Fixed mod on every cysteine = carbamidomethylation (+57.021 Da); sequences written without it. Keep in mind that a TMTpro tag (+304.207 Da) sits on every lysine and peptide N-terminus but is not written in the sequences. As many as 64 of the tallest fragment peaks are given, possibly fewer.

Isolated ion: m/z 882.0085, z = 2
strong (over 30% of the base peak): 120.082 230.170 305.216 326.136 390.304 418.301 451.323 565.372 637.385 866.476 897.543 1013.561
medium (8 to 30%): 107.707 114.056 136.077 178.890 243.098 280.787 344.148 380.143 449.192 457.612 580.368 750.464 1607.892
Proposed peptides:
  IFWDFLGEK, 0.99
Molecular formula: C74[13C]14H129N13[15N]4O20
Monoisotopic mass: 1761.9951 Da
Precursor mass error: +4.2 ppm
Share of listed intensity explained: 66%
Bond coverage: 7 of 8
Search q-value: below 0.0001
Measured neutral mass: 1762.002 Da
Stretches of unproven order: W3-D4
Fragment annotation:
451.323 y1
580.368 y2
637.385 y3
750.464 y4
897.543 y5
418.301 b1
565.372 b2
866.476 b4
1013.561 b5
390.304 a1
120.082 imm(F)
305.216 cleaved tag

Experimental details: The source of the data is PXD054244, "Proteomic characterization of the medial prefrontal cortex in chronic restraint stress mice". Source species: Mus musculus. Sample details: material: medial prefrontal cortex. Digestion of the proteins employed trypsin. The instrument in this experiment was Orbitrap Fusion Lumos.